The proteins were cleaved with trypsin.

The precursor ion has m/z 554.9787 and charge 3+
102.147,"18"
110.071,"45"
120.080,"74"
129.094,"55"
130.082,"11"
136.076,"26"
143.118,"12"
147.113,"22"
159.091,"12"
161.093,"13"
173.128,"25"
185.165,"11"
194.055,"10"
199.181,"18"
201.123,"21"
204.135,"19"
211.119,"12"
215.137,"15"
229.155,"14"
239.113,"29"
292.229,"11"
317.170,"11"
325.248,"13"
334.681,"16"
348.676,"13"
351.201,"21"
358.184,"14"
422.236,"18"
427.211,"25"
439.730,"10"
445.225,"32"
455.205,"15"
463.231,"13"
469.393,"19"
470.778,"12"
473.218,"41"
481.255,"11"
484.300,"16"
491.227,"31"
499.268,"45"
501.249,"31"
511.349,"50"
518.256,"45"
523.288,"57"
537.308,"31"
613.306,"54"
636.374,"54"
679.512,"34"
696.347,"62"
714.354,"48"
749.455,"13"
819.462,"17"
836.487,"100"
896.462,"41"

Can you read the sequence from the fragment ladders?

The precursor's neutral mass is 1661.914 Da, given m/z 554.9787 and charge 3+.

The y-ion series, read from the C-terminus, with a start of 19.018 (water plus a proton):
y1 147.113: +128.095 = K
y2 204.135: +57.022 = G
y3 351.201: +147.066 = F
y4 422.236: +71.035 = A
y5 523.288: +101.052 = T
y6 636.374: +113.086 = L/I
y7 749.455: +113.081 = L/I
y8 836.487: +87.032 = S
Difference between MH+ and the last y ion: 826.43 = a gap that this step does not resolve

b ions in order from the N-terminus, measured from a proton (1.007):
b2 239.113: +238.106 = a gap that could be H + T
b4 499.268: +260.155 = a gap that could be F + L/I
b5 613.306: +114.038 = N
b6 714.354: +101.048 = T

Across the two ladders, b 714.354 to the complement of y 836.487: 113.09 = L/I

From these steps alone: [gap 238.106][gap 260.155]NTLSLLTAFGK. I and L are not distinguished.

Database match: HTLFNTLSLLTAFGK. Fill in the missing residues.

HT weighs 238.107, for the gap of 238.106.
LF weighs 260.152, for the gap of 260.155.
Total: 1661.914 Da calculated, 1661.914 Da from the precursor.

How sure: confident
What each peak is: 110.071 -> imm(H), 120.080 -> imm(F), 147.113 -> y1, 173.128 -> int. LS-CO, 201.123 -> int. LS, 204.135 -> y2, 211.119 -> a2, 215.137 -> int. TL, 239.113 -> b2, 348.676 -> b6-H2O++, 351.201 -> y3, 422.236 -> y4, 481.255 -> b4-H2O, 499.268 -> b4, 523.288 -> y5, 613.306 -> b5, 636.374 -> y6, 696.347 -> b6-H2O, 714.354 -> b6, 749.455 -> y7, 819.462 -> y8-NH3, 836.487 -> y8, 896.462 -> b8-H2O